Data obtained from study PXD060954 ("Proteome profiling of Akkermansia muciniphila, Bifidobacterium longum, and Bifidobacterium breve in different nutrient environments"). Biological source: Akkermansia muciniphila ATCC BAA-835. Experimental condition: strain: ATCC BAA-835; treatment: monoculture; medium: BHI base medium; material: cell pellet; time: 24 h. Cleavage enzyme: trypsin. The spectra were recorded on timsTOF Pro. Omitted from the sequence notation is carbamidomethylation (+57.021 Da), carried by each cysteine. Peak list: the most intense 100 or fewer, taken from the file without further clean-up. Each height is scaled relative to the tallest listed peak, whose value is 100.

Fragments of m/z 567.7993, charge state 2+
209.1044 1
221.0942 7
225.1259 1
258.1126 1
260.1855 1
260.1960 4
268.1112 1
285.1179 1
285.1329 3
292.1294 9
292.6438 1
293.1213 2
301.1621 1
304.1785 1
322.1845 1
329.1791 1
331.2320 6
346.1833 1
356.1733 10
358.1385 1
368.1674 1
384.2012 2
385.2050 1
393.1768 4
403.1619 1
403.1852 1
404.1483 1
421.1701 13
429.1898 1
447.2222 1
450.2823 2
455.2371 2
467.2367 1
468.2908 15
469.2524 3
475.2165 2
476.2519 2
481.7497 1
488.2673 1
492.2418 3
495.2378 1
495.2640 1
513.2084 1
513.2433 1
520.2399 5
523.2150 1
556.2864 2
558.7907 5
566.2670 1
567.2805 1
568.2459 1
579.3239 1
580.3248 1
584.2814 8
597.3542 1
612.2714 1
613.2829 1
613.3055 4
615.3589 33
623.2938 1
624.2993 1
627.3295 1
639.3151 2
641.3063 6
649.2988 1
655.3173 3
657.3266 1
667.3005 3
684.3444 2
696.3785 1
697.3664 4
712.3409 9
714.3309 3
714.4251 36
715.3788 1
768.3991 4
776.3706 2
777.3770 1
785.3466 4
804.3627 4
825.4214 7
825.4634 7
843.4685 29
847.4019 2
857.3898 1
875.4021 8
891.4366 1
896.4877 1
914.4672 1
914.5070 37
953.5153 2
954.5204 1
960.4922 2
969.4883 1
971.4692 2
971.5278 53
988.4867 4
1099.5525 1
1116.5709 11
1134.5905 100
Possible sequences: {"YGAEVFHALK": "99%"}
Mods: none
Monoisotopic mass: 1133.5869 Da
Precursor error: -2.6 ppm
Intensity explained: 80%
Cleavages seen: 9 of 9
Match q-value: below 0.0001
Protein match: Enolase (eno, B2UQE2)
Protein's organism: Akkermansia muciniphila
Measured neutral mass: 1133.584 Da
Matched peaks: 1134.5905 (precursor), 971.5278 (y9), 914.5070 (y8), 714.4251 (y6), 615.3589 (y5), 843.4685 (y7), 468.2908 (y4), 421.1701 (b4), 356.1733 (int. FHA), 292.1294 (b3), 875.4021 (b8), 221.0942 (b2), 825.4634 (y7-H2O), 331.2320 (y3), 520.2399 (b5), 558.7907 (precursor-H2O++), 260.1960 (y2), 393.1768 (a4), 988.4867 (b9), 804.3627 (b7), 469.2524 (int. FHAL), 492.2418 (a5), 667.3005 (b6), 285.1329 (int. FH), 450.2823 (y4-H2O), 953.5153 (y9-H2O), 455.2371 (int. VFHA), 960.4922 (a9), 384.2012 (int. VFH), 847.4019 (a8), 639.3151 (a6), 776.3706 (a7), 954.5204 (y9-H2O isotope), 896.4877 (y8-H2O), 322.1845 (int. HAL), 777.3770 (a7 isotope), 513.2433 (int. EVFH), 649.2988 (b6-H2O), 857.3898 (b8-H2O), 385.2050 (int. VFH isotope), 447.2222 (int. AEVF), 209.1044 (int. HA), 403.1619 (b4-H2O)